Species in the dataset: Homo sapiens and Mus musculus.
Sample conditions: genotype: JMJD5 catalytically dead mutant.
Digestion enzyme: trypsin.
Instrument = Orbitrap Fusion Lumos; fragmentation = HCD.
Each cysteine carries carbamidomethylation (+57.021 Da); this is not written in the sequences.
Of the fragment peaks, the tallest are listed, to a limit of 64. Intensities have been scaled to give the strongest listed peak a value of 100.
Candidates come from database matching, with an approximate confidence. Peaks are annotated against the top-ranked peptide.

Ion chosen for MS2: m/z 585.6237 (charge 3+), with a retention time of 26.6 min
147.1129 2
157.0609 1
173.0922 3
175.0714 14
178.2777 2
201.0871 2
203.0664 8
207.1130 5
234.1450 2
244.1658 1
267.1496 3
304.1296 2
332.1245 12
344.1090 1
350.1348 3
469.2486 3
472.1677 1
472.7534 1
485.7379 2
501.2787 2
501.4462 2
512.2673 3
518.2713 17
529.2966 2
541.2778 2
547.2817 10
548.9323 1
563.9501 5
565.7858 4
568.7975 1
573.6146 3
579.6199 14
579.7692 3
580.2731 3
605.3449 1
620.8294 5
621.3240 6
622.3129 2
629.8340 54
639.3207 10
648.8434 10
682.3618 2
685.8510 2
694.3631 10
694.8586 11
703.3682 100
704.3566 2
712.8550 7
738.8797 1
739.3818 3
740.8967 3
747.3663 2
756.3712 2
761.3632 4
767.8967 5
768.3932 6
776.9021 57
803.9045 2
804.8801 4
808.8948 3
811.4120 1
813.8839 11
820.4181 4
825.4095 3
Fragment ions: [(147.1129, "y1"), (175.0714, "a2"), (203.0664, "b2"), (234.1450, "y2"), (332.1245, "b3-H2O"), (350.1348, "b3"), (469.2486, "y12+++"), (472.7534, "y8++"), (518.2713, "y13+++"), (529.2966, "y9++"), (547.2817, "y14+++"), (579.6199, "precursor-H2O+++"), (620.8294, "y11-H2O++"), (621.3240, "y11-NH3++"), (629.8340, "y11++"), (694.3631, "y12-H2O++"), (694.8586, "y12-NH3++"), (703.3682, "y12++"), (761.3632, "b13++"), (767.8967, "y13-H2O++"), (768.3932, "y13-NH3++"), (776.9021, "y13++"), (804.8801, "b14++"), (811.4120, "y14-H2O++"), (820.4181, "y14++")]
First choice: DSFFSNISRSRSHSK - very strong
Calculated mass: 1753.8496 Da; Error: -0.2 ppm; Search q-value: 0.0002; From protein: TBC1 domain family member 5 (TBC1D5, Q92609); Measured neutral mass: 1753.849 Da